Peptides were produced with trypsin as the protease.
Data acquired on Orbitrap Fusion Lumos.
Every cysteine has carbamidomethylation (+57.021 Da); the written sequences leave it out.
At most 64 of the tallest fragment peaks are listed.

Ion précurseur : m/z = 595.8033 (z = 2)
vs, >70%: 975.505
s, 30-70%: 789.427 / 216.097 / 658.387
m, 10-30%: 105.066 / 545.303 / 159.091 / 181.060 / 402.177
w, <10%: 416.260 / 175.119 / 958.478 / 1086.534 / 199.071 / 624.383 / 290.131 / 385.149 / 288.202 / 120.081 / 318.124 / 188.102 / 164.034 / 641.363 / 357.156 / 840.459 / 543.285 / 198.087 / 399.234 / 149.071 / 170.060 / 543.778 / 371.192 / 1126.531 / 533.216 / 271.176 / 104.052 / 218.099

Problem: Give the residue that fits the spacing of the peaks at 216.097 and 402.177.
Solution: The observed gap, 186.080, agrees with the residue mass of tryptophan (W), 186.079.

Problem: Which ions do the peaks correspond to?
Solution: 175.119: y1 +R, 288.202: y2 +L, 416.260: y3 +Q, 545.303: y4 +E, 658.387: y5 +L, 789.427: y6 +M, 975.505: y7 +W, 216.097: b2 +SQ, 402.177: b3 +W, 533.216: b4 +M, 271.176: y2-NH3, 399.234: y3-NH3, 641.363: y5-NH3, 958.478: y7-NH3, 1086.534: y8-NH3, 543.285: y8-H2O^2+, 543.778: y8-NH3^2+, 198.087: b2-H2O, 199.071: b2-NH3, 385.149: b3-NH3, 188.102: a2, 290.131: WM-CO internal, 318.124: WM internal, 371.192: LEQ internal, 104.052: imm(M), 159.091: imm(W)

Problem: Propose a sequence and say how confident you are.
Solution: SQWMLEQLR
Match confidence: 0.99